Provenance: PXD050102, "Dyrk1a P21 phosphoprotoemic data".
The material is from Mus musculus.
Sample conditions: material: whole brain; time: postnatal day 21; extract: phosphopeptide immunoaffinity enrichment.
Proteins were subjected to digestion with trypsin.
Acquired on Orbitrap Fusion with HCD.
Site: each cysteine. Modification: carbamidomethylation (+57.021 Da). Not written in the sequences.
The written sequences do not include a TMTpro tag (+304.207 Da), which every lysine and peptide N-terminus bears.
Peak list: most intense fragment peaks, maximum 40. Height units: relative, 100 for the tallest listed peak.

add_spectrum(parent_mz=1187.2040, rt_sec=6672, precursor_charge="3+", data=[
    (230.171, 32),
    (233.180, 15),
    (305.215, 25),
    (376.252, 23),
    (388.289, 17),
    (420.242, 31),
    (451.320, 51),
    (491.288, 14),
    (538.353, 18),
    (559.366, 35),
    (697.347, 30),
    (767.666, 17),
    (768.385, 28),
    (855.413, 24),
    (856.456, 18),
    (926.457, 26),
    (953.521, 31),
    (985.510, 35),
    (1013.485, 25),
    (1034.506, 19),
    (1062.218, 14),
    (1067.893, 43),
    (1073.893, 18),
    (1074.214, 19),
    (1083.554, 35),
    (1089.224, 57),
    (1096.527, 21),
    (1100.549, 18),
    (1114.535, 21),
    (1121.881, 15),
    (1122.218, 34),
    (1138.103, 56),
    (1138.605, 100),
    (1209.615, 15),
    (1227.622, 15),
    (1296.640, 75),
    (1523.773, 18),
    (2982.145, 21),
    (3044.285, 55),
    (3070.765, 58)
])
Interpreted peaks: y1+ at 451.320 | y2+ at 538.353 | y4++ at 559.366 | b1+ at 420.242 | b3+ at 697.347 | b4+ at 768.385 | b5+ at 855.413 | b6+ at 926.457 | b7+ at 1013.485 | b8+ at 1114.535 | b9+ at 1227.622 | y12-H3PO4++ at 1034.506 | b8-H2O+ at 1096.527 | b9-H2O+ at 1209.615 | b10-H3PO4+ at 1296.640 | intact tag at 305.215
What it could be:
1. DYNASASTIS[Phospho]PPS[Phospho]S[Phospho]M[Oxidation]EEDKFSK (probable)
Elemental formula: C125[13C]21H233N28[15N]6O59P3S
Error: +4.6 ppm
Protein: Microtubule-associated protein 1B (Map1b, P14873)
Residues: 1195-1216
Organism: Mus musculus
Measured neutral mass: 3558.590 Da